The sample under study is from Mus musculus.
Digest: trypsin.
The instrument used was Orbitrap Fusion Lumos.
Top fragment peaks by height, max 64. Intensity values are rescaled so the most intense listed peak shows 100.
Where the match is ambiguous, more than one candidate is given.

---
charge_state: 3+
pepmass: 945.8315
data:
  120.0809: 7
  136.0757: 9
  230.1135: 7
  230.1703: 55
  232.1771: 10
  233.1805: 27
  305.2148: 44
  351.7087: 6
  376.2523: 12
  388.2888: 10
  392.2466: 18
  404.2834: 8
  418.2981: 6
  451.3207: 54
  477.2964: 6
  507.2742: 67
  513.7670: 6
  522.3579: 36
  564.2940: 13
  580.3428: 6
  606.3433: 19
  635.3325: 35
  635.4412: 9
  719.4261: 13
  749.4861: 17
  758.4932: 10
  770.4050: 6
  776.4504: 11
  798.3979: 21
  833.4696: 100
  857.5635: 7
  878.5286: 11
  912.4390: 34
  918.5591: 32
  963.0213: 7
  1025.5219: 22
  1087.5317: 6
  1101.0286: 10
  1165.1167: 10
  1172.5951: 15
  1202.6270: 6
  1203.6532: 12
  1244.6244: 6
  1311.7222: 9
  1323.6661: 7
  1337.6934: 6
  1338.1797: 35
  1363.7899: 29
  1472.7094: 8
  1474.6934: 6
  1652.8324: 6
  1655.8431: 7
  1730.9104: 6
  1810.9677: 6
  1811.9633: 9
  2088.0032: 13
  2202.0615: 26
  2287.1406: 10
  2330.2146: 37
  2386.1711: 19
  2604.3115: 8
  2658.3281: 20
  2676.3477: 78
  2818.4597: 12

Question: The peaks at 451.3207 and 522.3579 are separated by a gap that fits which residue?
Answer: A residue mass of 71.0371, that of alanine (A), matches the observed gap of 71.0372.

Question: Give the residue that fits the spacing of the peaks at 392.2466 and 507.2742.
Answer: Difference 115.0276, in line with asparagine (N) with deamidation (residue mass 115.0269).

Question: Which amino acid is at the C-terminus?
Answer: K (lysine).

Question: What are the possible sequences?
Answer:
1. [TMTpro]-SN[Deamidated]GAYNIFANDRESIENLAK[TMTpro]: 99%

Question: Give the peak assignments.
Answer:
  120.0809 immonium F
  136.0757 immonium Y
  305.2148 tag ion
  392.2466 b1
  451.3207 y1
  507.2742 b2
  522.3579 y2
  564.2940 b3
  635.3325 b4
  635.4412 y3
  749.4861 y4
  770.4050 a5
  798.3979 b5
  878.5286 y5
  912.4390 b6
  1025.5219 b7
  1101.0286 b17++
  1165.1167 y18++
  1172.5951 b8
  1363.7899 y9
  1472.7094 b11
  1810.9677 y13
  1811.9633 y13 isotope

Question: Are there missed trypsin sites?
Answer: The enzyme failed to cut after R12, giving a count of 1.

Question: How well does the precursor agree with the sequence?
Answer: Theory gives m/z 945.8305; the error is then +1.1 ppm.